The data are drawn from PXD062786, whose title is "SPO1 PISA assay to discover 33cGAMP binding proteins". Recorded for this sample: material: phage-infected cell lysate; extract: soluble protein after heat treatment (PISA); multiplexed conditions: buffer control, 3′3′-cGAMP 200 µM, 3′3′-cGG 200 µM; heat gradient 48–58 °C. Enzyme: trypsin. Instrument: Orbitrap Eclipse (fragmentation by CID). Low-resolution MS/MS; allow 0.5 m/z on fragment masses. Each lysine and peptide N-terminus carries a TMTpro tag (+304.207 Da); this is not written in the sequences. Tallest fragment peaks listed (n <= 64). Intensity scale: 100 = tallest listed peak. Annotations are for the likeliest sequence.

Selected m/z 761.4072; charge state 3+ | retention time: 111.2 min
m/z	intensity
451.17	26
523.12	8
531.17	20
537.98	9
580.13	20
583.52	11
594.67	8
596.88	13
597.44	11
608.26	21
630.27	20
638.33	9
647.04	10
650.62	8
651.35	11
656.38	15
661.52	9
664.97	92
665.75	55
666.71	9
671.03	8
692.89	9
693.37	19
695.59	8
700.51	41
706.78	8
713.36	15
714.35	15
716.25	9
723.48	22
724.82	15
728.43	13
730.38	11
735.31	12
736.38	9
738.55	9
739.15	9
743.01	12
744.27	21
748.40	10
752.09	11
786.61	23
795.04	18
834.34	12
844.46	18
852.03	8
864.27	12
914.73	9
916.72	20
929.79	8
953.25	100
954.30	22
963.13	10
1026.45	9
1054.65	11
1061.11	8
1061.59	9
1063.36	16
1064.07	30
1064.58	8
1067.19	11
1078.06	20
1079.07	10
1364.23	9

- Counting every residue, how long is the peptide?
  Number of residues: 14.

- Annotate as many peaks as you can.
  * 451.17 = y_1
* 580.13 = y_2
* 693.37 = y_3
* 953.25 = y_5
* 735.31 = b_4
* 864.27 = b_5
* 608.26 = b_8++
* 664.97 = b_9++
* 852.03 = b_12++
* 916.72 = b_13++
* 929.79 = y_13-H2O++
* 954.30 = y_5 M+1

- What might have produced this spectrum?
  TSLEEVDHNPYLEK
Certainty: 0.99

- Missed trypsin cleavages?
  No, none.